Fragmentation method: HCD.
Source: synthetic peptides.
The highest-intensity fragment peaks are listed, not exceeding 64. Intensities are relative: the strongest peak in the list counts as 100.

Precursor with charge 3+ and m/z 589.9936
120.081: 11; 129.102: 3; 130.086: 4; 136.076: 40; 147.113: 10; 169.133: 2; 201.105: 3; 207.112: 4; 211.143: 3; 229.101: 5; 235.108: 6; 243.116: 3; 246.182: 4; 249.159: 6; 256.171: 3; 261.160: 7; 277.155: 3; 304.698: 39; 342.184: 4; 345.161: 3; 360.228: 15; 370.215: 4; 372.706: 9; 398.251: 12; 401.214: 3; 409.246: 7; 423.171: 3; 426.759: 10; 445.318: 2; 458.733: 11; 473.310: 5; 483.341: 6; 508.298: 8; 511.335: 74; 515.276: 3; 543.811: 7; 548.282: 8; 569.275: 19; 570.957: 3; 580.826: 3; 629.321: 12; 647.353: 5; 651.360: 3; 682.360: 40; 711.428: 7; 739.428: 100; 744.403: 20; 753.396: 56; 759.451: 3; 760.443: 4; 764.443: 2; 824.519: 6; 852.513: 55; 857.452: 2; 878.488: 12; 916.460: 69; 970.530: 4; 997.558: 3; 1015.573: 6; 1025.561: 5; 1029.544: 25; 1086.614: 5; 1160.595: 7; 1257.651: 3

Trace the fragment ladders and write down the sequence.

A neutral mass of 1766.959 Da follows from the precursor at m/z 589.9936 with charge 3+.

Stepping through the y ions from the C-terminus, beginning from water plus a proton (19.018):
y1 147.113: +128.095 = K
y2 246.182: +99.069 = V
y3 409.246: +163.064 = Y
y4 569.275: +160.029 = C(+57.02)
y5 682.360: +113.085 = L/I
y6 753.396: +71.036 = A
y7 916.460: +163.064 = Y
y8 1029.544: +113.084 = L/I
y9 1160.595: +131.051 = M
How far from the last y ion to MH+? 607.37 = a stretch that the mass alone does not identify

b series, read from the N-terminus, starting from a proton (1.007):
b ion 398.251: +397.244 = a stretch that the mass alone does not identify
b ion 511.335: +113.084 = L/I
b ion 739.428: +228.093 = a gap, perhaps D + L/I, or E + V, or M + P, or N + N
b ion 852.513: +113.085 = L/I
b ion 1015.573: +163.060 = Y
b ion 1086.614: +71.041 = A

From b 511.335, y 1160.595 and the neutral mass: 97.04 = P

What the steps support is [397.244 Da]LPMLYALC[+57.0215]YVK; they leave the rest open. Leu and Ile weigh the same, so both are written L.

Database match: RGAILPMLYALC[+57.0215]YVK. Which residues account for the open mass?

The gap of 397.244 is RGAI, calculated 397.244.
Its calculated mass is 1766.958 Da, and the precursor gives 1766.959.

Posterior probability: 0.99
Assigned peaks: 129.102 = y1-H2O, 130.086 = y1-NH3, 136.076 = immonium Y, 147.113 = y1, 201.105 = internal PM-CO, 207.112 = internal YA-CO, 211.143 = internal LP, 229.101 = internal PM, 235.108 = internal YA, 246.182 = y2, 249.159 = internal LY-CO, 256.171 = b5++, 277.155 = internal LY, 304.698 = b6++, 342.184 = internal LPM, 345.161 = internal ALC[+57.0215], 370.215 = b7++, 398.251 = b4, 409.246 = y3, 423.171 = internal C[+57.0215]YV, 426.759 = b8++, 458.733 = y7++, 483.341 = a5, 511.335 = b5, 515.276 = y8++, 543.811 = b10++, 569.275 = y4, 629.321 = y10++, 682.360 = y5, 739.428 = b7, 753.396 = y6, 824.519 = a8, 852.513 = b8, 916.460 = y7, 997.558 = b9-H2O, 1015.573 = b9, 1029.544 = y8, 1086.614 = b10, 1160.595 = y9